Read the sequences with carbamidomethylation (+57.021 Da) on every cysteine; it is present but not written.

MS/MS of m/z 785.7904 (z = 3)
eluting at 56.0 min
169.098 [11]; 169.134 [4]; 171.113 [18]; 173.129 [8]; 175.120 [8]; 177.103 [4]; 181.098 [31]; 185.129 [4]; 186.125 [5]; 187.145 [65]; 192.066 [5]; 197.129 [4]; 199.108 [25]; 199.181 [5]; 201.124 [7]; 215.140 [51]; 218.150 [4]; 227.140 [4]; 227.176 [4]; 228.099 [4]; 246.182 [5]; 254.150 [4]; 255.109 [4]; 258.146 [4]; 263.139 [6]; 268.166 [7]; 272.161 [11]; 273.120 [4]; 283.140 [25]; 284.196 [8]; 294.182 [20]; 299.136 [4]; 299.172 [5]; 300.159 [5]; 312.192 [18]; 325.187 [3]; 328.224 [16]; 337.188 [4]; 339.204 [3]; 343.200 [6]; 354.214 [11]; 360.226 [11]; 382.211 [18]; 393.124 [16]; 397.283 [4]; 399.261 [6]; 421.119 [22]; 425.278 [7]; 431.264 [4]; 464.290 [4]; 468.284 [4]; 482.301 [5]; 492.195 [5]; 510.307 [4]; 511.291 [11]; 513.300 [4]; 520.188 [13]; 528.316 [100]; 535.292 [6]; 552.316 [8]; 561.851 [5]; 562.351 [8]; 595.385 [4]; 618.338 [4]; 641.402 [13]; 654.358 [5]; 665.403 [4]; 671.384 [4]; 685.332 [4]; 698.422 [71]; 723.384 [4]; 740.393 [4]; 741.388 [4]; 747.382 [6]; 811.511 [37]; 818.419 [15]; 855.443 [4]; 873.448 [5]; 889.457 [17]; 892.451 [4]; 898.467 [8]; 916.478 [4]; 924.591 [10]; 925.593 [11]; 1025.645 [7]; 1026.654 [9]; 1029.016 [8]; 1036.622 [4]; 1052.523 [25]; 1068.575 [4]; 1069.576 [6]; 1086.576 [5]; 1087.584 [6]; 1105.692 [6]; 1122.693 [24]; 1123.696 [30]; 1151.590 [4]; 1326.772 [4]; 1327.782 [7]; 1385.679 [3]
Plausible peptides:
1. TILANSASASIGFPTILGLPANVK: very high
PTMs: none; Molecular formula: C107H179N27O32; Monoisotopic mass: 2354.3209 Da; Bond coverage: 17 of 23; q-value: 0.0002; Order not shown by the fragments: T1-I2, S6-S10, V23-K24
Assigned peaks: int PA at 169.10; int IG at 171.11; int SI-CO at 173.13; int PT-H2O at 181.10; int LA at 185.13; a2 at 187.15; b2-H2O at 197.13; int PT at 199.11; int IL-CO at 199.18; int SI at 201.12; b2 at 215.14; int IL at 227.18; y2 at 246.18; int ASI-H2O at 254.15; int ANS-H2O at 255.11; int SIG at 258.15; int GLP at 268.17; int ASI at 272.16; int ANS at 273.12; int PAN at 283.14; int ILG at 284.20; int PTI-H2O at 294.18; int LAN at 299.17; int PTI at 312.19; b3 at 328.22; int GLPA at 339.20; y3-NH3 at 343.20; y3 at 360.23; int PANV at 382.21; int ILGL at 397.28; b4 at 399.26; int PTIL at 425.28; y4 at 431.26; int PTILG at 482.30; y5-NH3 at 511.29; b5 at 513.30; y5 at 528.32; y11++ at 561.85; int PTILGL at 595.39; y6 at 641.40; y7 at 698.42; b8-H2O at 740.39; b8-NH3 at 741.39; y8 at 811.51; b10-H2O at 898.47; b10 at 916.48; y9 at 924.59; y9 iso1 at 925.59; y10 at 1025.65; y10 iso1 at 1026.65; b12-H2O at 1068.58; b12 at 1086.58; b12 iso1 at 1087.58; y11 at 1122.69; y11 iso1 at 1123.70; y13 at 1326.77

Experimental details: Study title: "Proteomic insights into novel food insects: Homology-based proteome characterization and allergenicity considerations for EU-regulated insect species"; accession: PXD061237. Experimental condition: material: dried whole insect powder. Protease: trypsin. Recorded on Q Exactive HF.